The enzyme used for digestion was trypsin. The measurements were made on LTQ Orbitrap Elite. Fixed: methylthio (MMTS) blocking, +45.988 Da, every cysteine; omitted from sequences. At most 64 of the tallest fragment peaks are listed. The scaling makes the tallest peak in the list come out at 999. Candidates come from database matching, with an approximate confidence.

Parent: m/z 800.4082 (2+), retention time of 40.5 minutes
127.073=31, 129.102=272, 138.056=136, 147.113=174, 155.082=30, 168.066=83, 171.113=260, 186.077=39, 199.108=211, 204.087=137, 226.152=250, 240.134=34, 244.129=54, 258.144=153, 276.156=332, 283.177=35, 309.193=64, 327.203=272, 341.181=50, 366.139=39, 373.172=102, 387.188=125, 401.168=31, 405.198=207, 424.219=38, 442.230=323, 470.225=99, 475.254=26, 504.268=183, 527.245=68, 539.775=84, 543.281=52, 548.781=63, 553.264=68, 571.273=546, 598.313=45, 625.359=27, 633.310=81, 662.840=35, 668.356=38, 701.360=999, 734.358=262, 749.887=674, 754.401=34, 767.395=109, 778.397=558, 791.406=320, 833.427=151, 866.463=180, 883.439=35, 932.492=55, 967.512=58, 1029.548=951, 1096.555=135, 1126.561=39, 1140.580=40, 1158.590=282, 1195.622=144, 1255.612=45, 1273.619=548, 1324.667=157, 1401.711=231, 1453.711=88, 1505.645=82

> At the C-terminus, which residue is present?
K, lysine.

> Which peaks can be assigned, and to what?
- 147.113: y1
- 276.156: y2
- 405.198: y3
- 504.268: y4
- 633.310: y5
- 734.358: y6
- 833.427: y7
- 932.492: y8
- 1029.548: y9
- 1158.590: y10
- 1273.619: y11
- 1401.711: y12
- 701.360: y12^2+
- 749.887: y13^2+
- 199.108: b2
- 327.203: b3
- 442.230: b4
- 571.273: b5
- 767.395: b7
- 866.463: b8
- 967.512: b9
- 1096.555: b10
- 548.781: b10^2+
- 1195.622: b11
- 598.313: b11^2+
- 1324.667: b12
- 662.840: b12^2+
- 1453.711: b13
- 129.102: y1-H2O
- 258.144: y2-H2O
- 387.188: y3-H2O
- 1140.580: y10-H2O
- 1255.612: y11-H2O
- 309.193: b3-H2O
- 424.219: b4-H2O
- 553.264: b5-H2O
- 475.254: b9-H2O^2+
- 539.775: b10-H2O^2+
- 171.113: a2
- 543.281: a5
- 791.406: parent-H2O^2+
- 244.129: internal KD
- 341.181: internal PKD
- 373.172: internal KDE
- 470.225: internal PKDE
- 625.359: internal PVVTEV

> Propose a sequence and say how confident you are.
  TPKDEPVVTEVEEK (high, 99%)